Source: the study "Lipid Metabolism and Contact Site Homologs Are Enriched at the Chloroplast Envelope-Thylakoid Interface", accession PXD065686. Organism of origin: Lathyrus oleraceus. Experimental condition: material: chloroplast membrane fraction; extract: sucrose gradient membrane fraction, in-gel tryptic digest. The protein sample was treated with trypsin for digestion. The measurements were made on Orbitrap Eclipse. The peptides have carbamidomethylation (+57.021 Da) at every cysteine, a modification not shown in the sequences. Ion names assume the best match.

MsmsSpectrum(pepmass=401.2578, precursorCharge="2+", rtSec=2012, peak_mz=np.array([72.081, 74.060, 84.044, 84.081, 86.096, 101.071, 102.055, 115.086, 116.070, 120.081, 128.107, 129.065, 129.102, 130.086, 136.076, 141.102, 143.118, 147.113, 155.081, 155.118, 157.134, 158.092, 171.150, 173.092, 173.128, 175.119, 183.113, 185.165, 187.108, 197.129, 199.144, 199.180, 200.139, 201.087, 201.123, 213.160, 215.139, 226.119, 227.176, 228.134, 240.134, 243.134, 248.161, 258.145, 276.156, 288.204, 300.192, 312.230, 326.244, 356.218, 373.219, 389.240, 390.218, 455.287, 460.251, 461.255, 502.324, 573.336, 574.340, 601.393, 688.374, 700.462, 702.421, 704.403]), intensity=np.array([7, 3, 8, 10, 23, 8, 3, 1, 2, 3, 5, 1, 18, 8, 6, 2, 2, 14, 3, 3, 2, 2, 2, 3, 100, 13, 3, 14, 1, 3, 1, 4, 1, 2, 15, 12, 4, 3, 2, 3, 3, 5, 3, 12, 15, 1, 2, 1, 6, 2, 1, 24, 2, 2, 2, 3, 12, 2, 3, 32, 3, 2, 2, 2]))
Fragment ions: [(72.081, "immonium V"), (74.060, "a1"), (84.044, "immonium E-H2O"), (84.081, "immonium K-NH3"), (86.096, "immonium L/I"), (102.055, "immonium E"), (129.102, "y1-H2O"), (130.086, "y1-NH3"), (147.113, "y1"), (171.150, "int VV-CO"), (173.128, "a2"), (183.113, "b2-H2O"), (185.165, "int VI-CO"), (199.144, "int VV"), (199.180, "int IL-CO"), (201.123, "b2"), (213.160, "int VI"), (215.139, "int LE-CO"), (227.176, "int IL"), (243.134, "int LE"), (258.145, "y2-H2O"), (276.156, "y2"), (300.192, "b3"), (312.230, "int VVI"), (326.244, "int VIL"), (356.218, "int ILE"), (389.240, "y3"), (455.287, "int VILE"), (502.324, "y4"), (601.393, "y5"), (700.462, "y6")]
Potential peptides: {"TVVILEK": "almost certain"}
PTMs: none
Theoretical neutral mass: 800.5008 Da
Precursor mass error: +0.4 ppm
Matched intensity: 80%
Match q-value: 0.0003
Protein match: Dolichyl-diphosphooligosaccharide--protein glycosyltransferase subunit 1 (KIW84_064948, A0A9D4WD63)
Taxon: Pisum sativum
Residues whose order the peaks leave open: none